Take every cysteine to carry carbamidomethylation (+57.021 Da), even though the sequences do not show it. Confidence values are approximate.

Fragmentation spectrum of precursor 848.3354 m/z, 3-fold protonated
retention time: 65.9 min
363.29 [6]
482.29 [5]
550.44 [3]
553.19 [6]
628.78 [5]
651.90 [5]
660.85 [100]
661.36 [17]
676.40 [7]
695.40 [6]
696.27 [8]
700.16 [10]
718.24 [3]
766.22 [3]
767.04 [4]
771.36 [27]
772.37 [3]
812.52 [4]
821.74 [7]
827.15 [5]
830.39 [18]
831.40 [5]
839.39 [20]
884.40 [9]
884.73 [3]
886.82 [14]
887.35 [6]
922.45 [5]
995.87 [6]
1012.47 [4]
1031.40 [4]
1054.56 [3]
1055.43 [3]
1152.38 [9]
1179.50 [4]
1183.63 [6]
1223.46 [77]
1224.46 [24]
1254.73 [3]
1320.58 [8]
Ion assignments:
y3+ +CM[Oxidation]R: 482.29
y4+ +A: 553.19
y6+ +AM[Oxidation]: 771.36
y7+ +L: 884.40
y8+ +Q: 1012.47
y12++: 696.27
y19++: 1179.50
b9+: 1152.38
b13++: 766.22
b14++ +Q: 830.39
b15++ +L: 886.82
b16++ +A: 922.45
b17++ +M[Oxidation]: 995.87
b18++ +A: 1031.40
b11++ or y11++: 660.85
b10+ or y10+: 1223.46
y6+ iso1: 772.37
First choice: GQEMCDHYMAPPNQLAM[Oxidation]ACM[Oxidation]R
Confidence: 0.99
PTMs: oxidation on M17 and oxidation on M20 | Chemical formula: C101H159N31O34S6 | Precursor mass error: -5.7 ppm | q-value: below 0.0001 | Stretches of unproven order: G1-Q2, E3-M9, A10-N13, C19-R21

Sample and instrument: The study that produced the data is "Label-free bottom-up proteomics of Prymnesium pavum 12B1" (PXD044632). The biological material was derived from Prymnesium parvum. The sample: strain: 12B1; material: lyophilized cell pellet; extract: tryptic peptides (urea/SDS lysate). Cleaved with trypsin. Mass spectrometer: Orbitrap Fusion. Fragmentation method: CID. The fragment scans are low resolution (about ±0.5 m/z).